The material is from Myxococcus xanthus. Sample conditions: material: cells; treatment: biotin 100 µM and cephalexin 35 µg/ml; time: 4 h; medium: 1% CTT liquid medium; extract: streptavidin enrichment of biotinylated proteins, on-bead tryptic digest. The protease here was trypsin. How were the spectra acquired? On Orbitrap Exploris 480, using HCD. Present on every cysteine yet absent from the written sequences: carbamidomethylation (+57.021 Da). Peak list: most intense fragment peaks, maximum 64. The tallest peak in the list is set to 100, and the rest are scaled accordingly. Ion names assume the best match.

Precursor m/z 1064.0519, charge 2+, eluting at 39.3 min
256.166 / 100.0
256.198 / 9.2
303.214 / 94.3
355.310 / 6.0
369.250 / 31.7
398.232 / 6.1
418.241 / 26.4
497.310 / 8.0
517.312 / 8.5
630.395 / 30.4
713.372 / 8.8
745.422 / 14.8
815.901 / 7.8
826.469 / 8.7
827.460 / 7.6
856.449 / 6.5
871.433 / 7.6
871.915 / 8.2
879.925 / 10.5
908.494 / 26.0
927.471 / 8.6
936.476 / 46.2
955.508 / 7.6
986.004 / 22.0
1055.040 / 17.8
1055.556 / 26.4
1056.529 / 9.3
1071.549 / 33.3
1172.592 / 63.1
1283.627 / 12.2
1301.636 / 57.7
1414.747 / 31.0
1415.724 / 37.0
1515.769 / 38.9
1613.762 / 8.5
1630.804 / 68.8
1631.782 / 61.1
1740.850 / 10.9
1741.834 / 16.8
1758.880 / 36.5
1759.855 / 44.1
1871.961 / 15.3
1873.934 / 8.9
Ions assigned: y2 303.21, y3 418.24, y4 517.31, y5 630.40, y6 745.42, y7 908.49, y8 1071.55, y9 1172.59, y10 1301.64, y11 1414.75, y12 1515.77, y13 1630.80, y13(2+) 815.90, y14 1758.88, y14(2+) 879.93, y15 1871.96, y15(2+) 936.48, y16(2+) 986.00, b3 256.17, b4 369.25, b5 497.31, b7 713.37, b8 826.47, b9 955.51, y10-H2O 1283.63, y13-NH3 1613.76, y14-H2O 1740.85, y14-NH3 1741.83, y14-NH3(2+) 871.43, y15-H2O(2+) 927.47, precursor-H2O(2+) 1055.04, precursor-NH3(2+) 1055.56
Sequence: GVVLQDTLETYYDLVDKR
Confidence in the match: 99%
Other possibilities: nothing close
Mods: none | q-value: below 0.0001 | From protein: 4-hydroxyphenylpyruvate dioxygenase (hppD, A0A7Y4IEA7) | Precursor neutral mass: 2126.089 Da | Residues the ladder does not order: G1-V2, K17-R18